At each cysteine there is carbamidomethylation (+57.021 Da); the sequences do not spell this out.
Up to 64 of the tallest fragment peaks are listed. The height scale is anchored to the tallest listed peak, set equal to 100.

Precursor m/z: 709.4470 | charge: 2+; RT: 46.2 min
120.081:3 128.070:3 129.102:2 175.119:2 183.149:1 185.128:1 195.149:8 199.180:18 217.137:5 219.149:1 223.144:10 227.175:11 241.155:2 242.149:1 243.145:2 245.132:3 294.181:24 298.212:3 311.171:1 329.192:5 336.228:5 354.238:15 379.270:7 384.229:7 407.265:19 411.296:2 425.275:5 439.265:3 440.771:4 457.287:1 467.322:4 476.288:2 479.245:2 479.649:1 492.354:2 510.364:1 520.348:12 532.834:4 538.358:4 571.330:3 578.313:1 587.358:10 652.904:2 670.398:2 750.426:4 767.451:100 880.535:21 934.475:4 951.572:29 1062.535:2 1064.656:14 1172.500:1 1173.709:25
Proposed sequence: unassigned

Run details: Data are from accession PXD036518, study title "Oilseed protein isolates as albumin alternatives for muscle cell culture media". Experimental condition: organism: Glycine max; material: soybean protein isolate; extract: alkaline extraction, acid precipitation, soluble at pH 7.2, ultrafiltration 3 kDa. Protein cleavage by trypsin. Fragmentation was carried out by HCD, with Orbitrap Exploris 480 as the instrument.